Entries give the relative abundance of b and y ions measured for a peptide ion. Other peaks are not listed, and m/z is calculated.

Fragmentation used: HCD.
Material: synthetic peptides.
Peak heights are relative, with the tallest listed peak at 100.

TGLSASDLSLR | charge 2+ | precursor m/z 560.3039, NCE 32
[159.076, 22] <b2>
[175.119, 5] <y1>
[272.160, 14] <b3>
[288.203, 2] <y2>
[359.193, 6] <b4>
[375.235, 7] <y3>
[430.230, 2] <b5>
[481.269, 2] <y9++>
[488.319, 19] <y4>
[603.346, 11] <y5>
[690.378, 43] <y6>
[761.415, 42] <y7>
[848.447, 100] <y8>
[961.531, 8] <y9>
[1018.553, 5] <y10>

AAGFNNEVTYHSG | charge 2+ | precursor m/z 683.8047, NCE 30
[143.081, 38] <b2>
[163.071, 5] <y2>
[200.103, 45] <b3>
[300.130, 81] <y3>
[347.171, 7] <b4>
[461.214, 11] <b5>
[463.194, 35] <y4>
[564.241, 100] <y5>
[584.257, 6] <y10++>
[663.310, 62] <y6>
[704.300, 7] <b7>
[792.352, 40] <y7>
[906.395, 41] <y8>
[1020.438, 53] <y9>
[1167.506, 7] <y10>
[1224.528, 24] <y11>

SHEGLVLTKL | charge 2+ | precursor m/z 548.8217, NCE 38
[132.102, 2] <y1>
[225.098, 100] <b2>
[260.197, 34] <y2>
[354.141, 30] <b3>
[361.245, 14] <y3>
[411.162, 27] <b4>
[474.329, 6] <y4>
[505.306, 2] <y9++>
[524.246, 55] <b5>
[573.397, 3] <y5>
[623.315, 51] <b6>
[736.399, 13] <b7>
[743.503, 3] <y7>
[837.446, 2] <b8>
[872.545, 5] <y8>

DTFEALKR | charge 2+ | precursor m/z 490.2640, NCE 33
[175.119, 36] <y1>
[217.082, 24] <b2>
[244.171, 3] <y4++>
[303.214, 12] <y2>
[308.692, 6] <y5++>
[364.150, 3] <b3>
[382.227, 47] <y6++>
[416.298, 20] <y3>
[432.751, 15] <y7++>
[487.335, 82] <y4>
[493.193, 4] <b4>
[564.230, 2] <b5>
[616.378, 100] <y5>
[763.446, 85] <y6>

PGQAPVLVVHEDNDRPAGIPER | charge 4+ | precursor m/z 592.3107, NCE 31
[155.081, 29] <b2>
[175.119, 23] <y1>
[283.140, 45] <b3>
[354.177, 32] <b4>
[401.214, 6] <y3>
[448.259, 13] <y8++>
[499.793, 6] <b10++>
[502.575, 35] <y13+++>
[535.597, 16] <y14+++>
[543.278, 3] <b15+++>
[550.298, 23] <b6>
[562.794, 19] <y10++>
[568.620, 10] <y15+++>
[606.315, 16] <y16+++>
[620.307, 16] <y11++>
[639.338, 6] <y17+++>
[656.010, 3] <b19+++>
[663.382, 23] <b7>
[671.689, 100] <y18+++>
[684.829, 35] <y12++>
[695.368, 52] <y19+++>
[731.375, 6] <b21+++>
[736.362, 3] <b14++>
[738.054, 6] <y20+++>
[739.410, 13] <y7>
[753.358, 90] <y13++>
[757.061, 23] <y21+++>
[762.451, 10] <b8>
[802.892, 71] <y14++>
[852.427, 42] <y15++>
[908.969, 23] <y16++>
[958.503, 13] <y17++>
[1007.029, 26] <y18++>
[1042.548, 6] <y19++>

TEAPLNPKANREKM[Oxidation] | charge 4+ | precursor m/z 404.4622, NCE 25
[166.053, 3] <y1>
[231.098, 21] <b2>
[302.135, 2] <b3>
[330.511, 2] <y8+++>
[382.690, 2] <y6++>
[406.220, 2] <y10+++>
[438.571, 100] <y11+++>
[446.737, 2] <y7++>
[462.250, 66] <y12+++>
[495.263, 21] <y8++>
[552.285, 15] <y9++>
[608.827, 17] <y10++>
[657.353, 17] <y11++>
[764.372, 2] <y6>

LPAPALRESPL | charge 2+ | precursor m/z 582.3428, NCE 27
[211.144, 32] <b2>
[229.155, 15] <y2>
[282.181, 32] <b3>
[316.187, 2] <y3>
[379.234, 1] <b4>
[441.756, 65] <y8++>
[450.271, 1] <b5>
[468.269, 3] <b9++>
[477.274, 17] <y9++>
[516.795, 3] <b10++>
[525.801, 90] <y10++>
[601.330, 4] <y5>
[714.414, 4] <y6>
[785.452, 8] <y7>
[848.499, 1] <b8>
[882.504, 100] <y8>
[935.531, 11] <b9>
[953.541, 47] <y9>
[1050.594, 12] <y10>

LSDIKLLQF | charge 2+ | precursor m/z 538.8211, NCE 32
[166.086, 100] <y1>
[201.123, 40] <b2>
[294.145, 10] <y2>
[316.150, 32] <b3>
[429.234, 13] <b4>
[557.329, 35] <b5>
[648.408, 18] <y5>
[670.413, 50] <b6>
[761.492, 11] <y6>
[783.497, 20] <b7>
[876.519, 29] <y7>
[911.556, 10] <b8>
[963.551, 35] <y8>

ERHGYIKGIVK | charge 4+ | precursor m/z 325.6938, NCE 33
[147.113, 100] <y1>
[180.136, 3] <y3++>
[212.109, 37] <b3++>
[240.619, 21] <b4++>
[246.181, 71] <y2>
[272.694, 1] <y5++>
[286.151, 33] <b2>
[314.503, 4] <b8+++>
[322.151, 26] <b5++>
[329.237, 2] <y6++>
[359.265, 8] <y3>
[378.693, 4] <b6++>
[416.287, 32] <y4>
[423.210, 8] <b3>
[442.741, 1] <b7++>
[471.251, 20] <b8++>
[480.231, 61] <b4>
[544.382, 11] <y5>
[643.295, 67] <b5>
[657.466, 3] <y6>
[756.379, 12] <b6>
[941.495, 1] <b8>

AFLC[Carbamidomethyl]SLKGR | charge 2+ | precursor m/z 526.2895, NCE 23
[175.119, 3] <y1>
[219.113, 40] <b2>
[232.140, 17] <y2>
[332.197, 17] <b3>
[360.235, 10] <y3>
[360.695, 18] <y6++>
[417.237, 100] <y7++>
[473.319, 7] <y4>
[490.771, 32] <y8++>
[492.228, 6] <b4>
[560.352, 31] <y5>
[579.260, 2] <b5>
[692.344, 4] <b6>
[720.382, 57] <y6>
[820.439, 3] <b7>
[833.466, 44] <y7>
[877.460, 2] <b8>

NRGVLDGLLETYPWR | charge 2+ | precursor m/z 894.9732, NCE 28
[175.119, 9] <y1>
[271.151, 9] <b2>
[458.251, 6] <y3>
[540.325, 3] <b5>
[621.314, 4] <y4>
[655.352, 100] <b6>
[722.362, 16] <y5>
[825.458, 3] <b8>
[938.542, 3] <b9>
[964.489, 4] <y7>
[1067.584, 11] <b10>
[1077.573, 3] <y8>
[1134.594, 84] <y9>
[1168.632, 3] <b11>
[1249.621, 8] <y10>
[1331.695, 13] <b12>
[1362.705, 4] <y11>
[1518.795, 8] <y13>
[1614.828, 5] <b14>